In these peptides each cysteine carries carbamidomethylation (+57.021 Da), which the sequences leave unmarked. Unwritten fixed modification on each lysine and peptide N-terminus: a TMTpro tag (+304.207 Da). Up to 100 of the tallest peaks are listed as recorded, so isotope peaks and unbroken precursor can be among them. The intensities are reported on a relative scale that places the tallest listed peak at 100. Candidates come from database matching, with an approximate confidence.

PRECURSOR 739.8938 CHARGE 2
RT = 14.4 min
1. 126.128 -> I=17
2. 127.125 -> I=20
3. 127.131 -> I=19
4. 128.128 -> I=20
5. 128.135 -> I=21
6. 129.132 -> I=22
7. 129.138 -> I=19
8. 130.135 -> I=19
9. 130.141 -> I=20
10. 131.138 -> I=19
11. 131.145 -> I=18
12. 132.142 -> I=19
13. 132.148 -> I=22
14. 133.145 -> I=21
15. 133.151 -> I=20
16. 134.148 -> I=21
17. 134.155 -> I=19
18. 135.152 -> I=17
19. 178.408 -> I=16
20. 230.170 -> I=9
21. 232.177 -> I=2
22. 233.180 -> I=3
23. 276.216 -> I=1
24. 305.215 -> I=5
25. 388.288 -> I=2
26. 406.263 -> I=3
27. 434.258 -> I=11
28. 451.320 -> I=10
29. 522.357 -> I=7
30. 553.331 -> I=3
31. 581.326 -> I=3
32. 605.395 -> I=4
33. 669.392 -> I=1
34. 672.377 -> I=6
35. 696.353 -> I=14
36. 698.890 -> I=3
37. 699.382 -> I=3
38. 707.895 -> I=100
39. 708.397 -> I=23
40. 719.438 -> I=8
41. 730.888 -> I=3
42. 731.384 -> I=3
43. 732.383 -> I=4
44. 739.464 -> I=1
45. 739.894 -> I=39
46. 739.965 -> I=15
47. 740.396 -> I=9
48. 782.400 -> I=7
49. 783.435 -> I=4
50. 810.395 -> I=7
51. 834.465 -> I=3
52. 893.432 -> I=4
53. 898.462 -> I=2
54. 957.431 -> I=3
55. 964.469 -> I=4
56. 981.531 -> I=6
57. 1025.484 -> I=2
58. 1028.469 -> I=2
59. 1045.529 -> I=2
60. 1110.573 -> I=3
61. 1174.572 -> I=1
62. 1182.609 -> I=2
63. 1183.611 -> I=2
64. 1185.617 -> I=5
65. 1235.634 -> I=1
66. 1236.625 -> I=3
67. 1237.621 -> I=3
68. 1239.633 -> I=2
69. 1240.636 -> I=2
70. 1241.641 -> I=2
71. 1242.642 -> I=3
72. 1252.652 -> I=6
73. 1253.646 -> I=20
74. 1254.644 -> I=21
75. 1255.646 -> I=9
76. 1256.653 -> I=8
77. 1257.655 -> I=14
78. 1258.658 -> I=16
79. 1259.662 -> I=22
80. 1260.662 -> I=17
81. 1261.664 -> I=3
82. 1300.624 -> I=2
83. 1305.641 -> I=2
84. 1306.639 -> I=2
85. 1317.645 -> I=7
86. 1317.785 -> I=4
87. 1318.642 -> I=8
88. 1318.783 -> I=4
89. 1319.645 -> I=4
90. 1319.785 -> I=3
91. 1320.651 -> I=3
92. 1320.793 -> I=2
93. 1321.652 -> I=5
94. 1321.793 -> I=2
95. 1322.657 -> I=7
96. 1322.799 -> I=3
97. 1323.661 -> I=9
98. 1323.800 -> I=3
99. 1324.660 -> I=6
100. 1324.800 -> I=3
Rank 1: EFDNM(ox)AK (prob. 99%)
Elemental formula: C52[13C]14H105N11[15N]4O20S
Cleavages seen: 6 of 6
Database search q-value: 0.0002
Source protein: Transcription elongation factor A protein-like 4 (TCEAL4, Q96EI5)
Taxon: Homo sapiens
Measured neutral mass: 1477.773 Da
Order taken from the database: none
Peak labels:
ion	m/z
reporter	126.128
reporter	127.125
reporter	127.131
reporter	128.128
reporter	128.135
reporter	129.132
reporter	129.138
reporter	130.135
reporter	130.141
reporter	131.138
reporter	131.145
reporter	132.142
reporter	132.148
reporter	133.145
reporter	133.151
reporter	134.148
reporter	134.155
reporter	135.152
tag ion	305.215
a1	406.263
b1	434.258
y1	451.320
y2	522.357
a2	553.331
b2	581.326
y3-CH4SO	605.395
y3	669.392
b3	696.353
p-CH4SO^2+	707.895
p-CH4SO^2+ isotope	708.397
y4-CH4SO	719.438
p-H2O^2+	730.888
p-H2O^2+ isotope	731.384
p^2+	739.894
p^2+ isotope	740.396
a4	782.400
y4	783.435
b4	810.395
y5-CH4SO	834.465
b5-CH4SO	893.432
y5	898.462
b5	957.431
b6-CH4SO	964.469
y6-CH4SO	981.531
b6	1028.469
y6	1045.529

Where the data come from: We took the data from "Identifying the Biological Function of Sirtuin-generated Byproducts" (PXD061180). Sample: Homo sapiens. Sample conditions: strain: HCT116; material: cell lysate; extract: soluble fraction after 48-58 °C heat gradient; multiplexed treatments: water control, O-acetyl-ADP-ribose, ADP-ribose, nicotinamide, NAD, AMP (1 mM each). The proteins were cleaved with trypsin. Spectra were acquired by HCD fragmentation; the instrument was Orbitrap Fusion Lumos.